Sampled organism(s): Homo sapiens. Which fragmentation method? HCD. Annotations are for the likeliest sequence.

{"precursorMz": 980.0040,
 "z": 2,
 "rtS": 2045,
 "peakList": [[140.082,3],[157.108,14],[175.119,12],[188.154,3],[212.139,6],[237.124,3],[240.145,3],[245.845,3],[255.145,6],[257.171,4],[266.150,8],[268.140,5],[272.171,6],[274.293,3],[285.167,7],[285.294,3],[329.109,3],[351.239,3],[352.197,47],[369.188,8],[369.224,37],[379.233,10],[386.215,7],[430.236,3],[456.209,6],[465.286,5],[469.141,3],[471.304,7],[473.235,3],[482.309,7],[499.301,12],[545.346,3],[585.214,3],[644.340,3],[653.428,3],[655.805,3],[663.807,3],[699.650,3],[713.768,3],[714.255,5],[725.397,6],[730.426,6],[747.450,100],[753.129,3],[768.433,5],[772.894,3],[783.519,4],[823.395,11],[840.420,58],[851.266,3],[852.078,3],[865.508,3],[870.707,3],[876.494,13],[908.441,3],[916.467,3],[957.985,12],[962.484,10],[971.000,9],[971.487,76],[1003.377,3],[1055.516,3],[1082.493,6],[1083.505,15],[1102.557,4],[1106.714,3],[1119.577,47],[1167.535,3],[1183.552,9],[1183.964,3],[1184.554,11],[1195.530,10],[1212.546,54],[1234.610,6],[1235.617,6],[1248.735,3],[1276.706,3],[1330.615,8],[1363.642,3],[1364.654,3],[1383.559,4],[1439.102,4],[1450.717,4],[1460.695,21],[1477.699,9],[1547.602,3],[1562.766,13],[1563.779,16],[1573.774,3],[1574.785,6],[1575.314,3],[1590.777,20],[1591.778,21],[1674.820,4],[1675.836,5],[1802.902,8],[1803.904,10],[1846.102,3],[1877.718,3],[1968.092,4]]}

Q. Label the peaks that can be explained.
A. {"175.12": "y1 +R", "272.17": "y2 +P", "369.22": "y3 +P", "482.31": "y4 +L", "747.45": "y7 +PPA", "876.49": "y8 +E", "1119.58": "y10 +NE", "1234.61": "y11 +D", "1363.64": "y12 +E", "1460.70": "y13 +P", "1573.77": "y14 +L", "1674.82": "y15 +T", "1802.90": "y16 +Q", "285.17": "b2 +RQ", "386.22": "b3 +T", "499.30": "b4 +L", "725.40": "b6 +PE", "840.42": "b7 +D", "1083.51": "b9 +NE", "1212.55": "b10 +E", "1477.70": "b13 +PPA", "1590.78": "b14 +L", "157.11": "y1-H2O", "255.15": "y2-NH3", "352.20": "y3-NH3", "465.29": "y4-NH3", "730.43": "y7-NH3", "430.24": "y8-NH3++", "1102.56": "y10-NH3", "268.14": "b2-NH3", "369.19": "b3-NH3", "823.40": "b7-NH3", "1195.53": "b10-NH3", "257.17": "a2", "471.30": "a4", "1055.52": "a9", "1184.55": "a10", "971.00": "prec-H2O++", "971.49": "prec-NH3++", "266.15": "PPA internal", "379.23": "PPAL internal", "585.21": "PEDNE internal", "714.26": "PEDNEE internal", "1235.62": "y11 isotope", "1364.65": "y12 isotope", "1574.79": "y14 isotope", "1591.78": "b14 isotope", "1675.84": "y15 isotope", "1803.90": "y16 isotope"}

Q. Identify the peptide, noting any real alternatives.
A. RQTLPEDNEEPPALPPR 0.99

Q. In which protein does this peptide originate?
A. Hematopoietic lineage cell-specific protein (HCLS1, P14317), residues 331 to 347.

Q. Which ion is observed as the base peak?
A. That peak, m/z 747.450, is y7: the last 7 residues (PPALPPR), charge 1+.